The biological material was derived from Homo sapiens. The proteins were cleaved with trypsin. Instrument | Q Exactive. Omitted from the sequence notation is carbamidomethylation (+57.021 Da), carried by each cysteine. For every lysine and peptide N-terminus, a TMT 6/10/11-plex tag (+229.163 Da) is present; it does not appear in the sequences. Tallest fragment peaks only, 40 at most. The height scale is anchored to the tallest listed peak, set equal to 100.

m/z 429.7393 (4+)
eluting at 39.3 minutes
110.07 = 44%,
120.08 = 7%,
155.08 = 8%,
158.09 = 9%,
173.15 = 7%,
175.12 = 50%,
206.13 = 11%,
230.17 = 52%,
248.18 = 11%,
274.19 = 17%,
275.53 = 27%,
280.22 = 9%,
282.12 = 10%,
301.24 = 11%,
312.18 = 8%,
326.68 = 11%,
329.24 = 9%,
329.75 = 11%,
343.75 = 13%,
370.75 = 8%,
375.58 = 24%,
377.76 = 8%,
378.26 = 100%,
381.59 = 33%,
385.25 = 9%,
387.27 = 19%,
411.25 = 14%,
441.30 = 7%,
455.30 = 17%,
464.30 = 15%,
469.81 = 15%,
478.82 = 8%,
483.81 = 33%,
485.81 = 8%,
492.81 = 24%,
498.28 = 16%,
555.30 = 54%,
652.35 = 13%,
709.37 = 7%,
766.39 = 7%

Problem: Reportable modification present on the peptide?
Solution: Yes, it bears phosphorylation on S3.

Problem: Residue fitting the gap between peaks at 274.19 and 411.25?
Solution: The residue matching the gap of 137.06 is histidine (H), residue mass 137.06.

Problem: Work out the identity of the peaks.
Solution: y1 at 175.12 | y2 at 274.19 | y3 at 411.25 | y3++ at 206.13 | y4 at 498.28 | y5 at 555.30 | y6 at 652.35 | y6++ at 326.68 | y7 at 709.37 | y8 at 766.39 | b1 at 329.24 | b2++ at 343.75 | y1-NH3 at 158.09 | b3-H3PO4++ at 378.26 | b5-H3PO4++ at 455.30 | b6-H3PO4++ at 483.81 | a1 at 301.24 | internal PG at 155.08 | internal GSH at 282.12 | imm(H) at 110.07 | tag ion at 230.17

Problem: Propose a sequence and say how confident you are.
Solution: VKS[Phospho]PGGPGSHVR
Estimated probability: 99%
Lower-ranked matches: none close

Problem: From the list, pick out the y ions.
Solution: y1, y2, y3, y4, y5, y6, y7 and y8.